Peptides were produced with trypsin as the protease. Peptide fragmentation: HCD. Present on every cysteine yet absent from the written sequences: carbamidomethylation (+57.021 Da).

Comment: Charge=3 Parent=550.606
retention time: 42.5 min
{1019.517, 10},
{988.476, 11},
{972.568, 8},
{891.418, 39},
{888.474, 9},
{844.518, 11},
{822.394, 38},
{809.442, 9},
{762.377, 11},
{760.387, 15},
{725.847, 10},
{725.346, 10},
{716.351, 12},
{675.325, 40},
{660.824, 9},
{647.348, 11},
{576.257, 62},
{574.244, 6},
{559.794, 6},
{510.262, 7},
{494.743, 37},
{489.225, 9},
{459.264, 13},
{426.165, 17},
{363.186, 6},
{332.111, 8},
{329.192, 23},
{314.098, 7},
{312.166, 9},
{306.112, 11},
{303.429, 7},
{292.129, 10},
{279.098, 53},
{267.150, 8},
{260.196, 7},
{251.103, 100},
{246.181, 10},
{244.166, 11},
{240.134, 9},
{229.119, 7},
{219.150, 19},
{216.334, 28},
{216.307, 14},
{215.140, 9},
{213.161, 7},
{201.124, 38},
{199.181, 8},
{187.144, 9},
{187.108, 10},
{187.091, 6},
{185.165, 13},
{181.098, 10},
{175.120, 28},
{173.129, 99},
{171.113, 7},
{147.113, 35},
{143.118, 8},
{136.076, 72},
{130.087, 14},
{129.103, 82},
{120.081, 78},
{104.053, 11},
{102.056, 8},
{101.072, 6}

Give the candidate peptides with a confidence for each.
SLESDVKEDTSGNLR
Conf.: 99%

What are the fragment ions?
175.120 = y1; 459.264 = y4; 647.348 = y6; 762.377 = y7; 891.418 = y8; 1019.517 = y9; 510.262 = y9^2; 559.794 = y10^2; 660.824 = y12^2; 725.346 = y13^2; 201.124 = b2; 173.129 = a2; 314.098 = int. ESD-18; 332.111 = int. ESD; 102.056 = E immonium; 725.847 = y13^2+i

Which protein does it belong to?
Annexin A13 (Anxa13, Q99JG3, Mus musculus), residues 136 to 150.

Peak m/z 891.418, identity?
The peak at m/z 891.418 is assigned to y8, which represents the last 8 residues (EDTSGNLR), charge 1+.

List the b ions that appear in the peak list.
b2.